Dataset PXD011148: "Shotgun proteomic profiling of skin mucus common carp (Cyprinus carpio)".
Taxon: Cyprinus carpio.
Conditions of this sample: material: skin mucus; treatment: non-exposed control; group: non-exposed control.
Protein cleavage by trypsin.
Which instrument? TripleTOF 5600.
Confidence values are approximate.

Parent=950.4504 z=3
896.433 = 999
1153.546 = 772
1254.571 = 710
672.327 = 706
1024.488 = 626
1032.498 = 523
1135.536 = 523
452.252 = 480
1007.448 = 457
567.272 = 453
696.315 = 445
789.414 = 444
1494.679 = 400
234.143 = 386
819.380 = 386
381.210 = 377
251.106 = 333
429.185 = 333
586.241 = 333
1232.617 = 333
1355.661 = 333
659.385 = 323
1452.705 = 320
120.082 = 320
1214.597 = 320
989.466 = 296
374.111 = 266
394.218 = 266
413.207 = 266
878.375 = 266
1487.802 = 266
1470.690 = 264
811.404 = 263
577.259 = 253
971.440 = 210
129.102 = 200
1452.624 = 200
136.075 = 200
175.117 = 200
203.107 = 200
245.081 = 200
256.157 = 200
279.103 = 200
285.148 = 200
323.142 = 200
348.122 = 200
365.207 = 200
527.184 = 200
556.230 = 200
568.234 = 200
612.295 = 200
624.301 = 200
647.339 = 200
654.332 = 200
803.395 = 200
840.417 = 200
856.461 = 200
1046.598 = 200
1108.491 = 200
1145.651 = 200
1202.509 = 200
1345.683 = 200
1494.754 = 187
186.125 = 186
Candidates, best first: {"(ac)-SDEGKLFVGGLSFDTTEQSLEDAFSK": "99%"}
Elemental formula: C125H189N29O47
Monoisotopic mass: 2848.3291 Da
Precursor error: +0.1 ppm
Explained intensity: 47%
Backbone bonds with an ion: 14 of 25
Residues whose order the peaks leave open: S1-D2, E3-L6, V8-G10, L11-S12, F13-T15, S19-L20, S25-K26
Marked peaks: y2 = 234.143; y3 = 381.210; y4 = 452.252; y5 = 567.272; y6 = 696.315; y8 = 896.433; y9 = 1024.488; y10 = 1153.546; y11 = 1254.571; b2 = 245.081; b6 = 672.327; b7 = 819.380; b10 = 1032.498; b12 = 1232.617; y1-H2O = 129.102; y9-NH3 = 1007.448; y10-H2O = 1135.536; y13-H2O = 1452.624; b12-H2O = 1214.597; immonium F = 120.082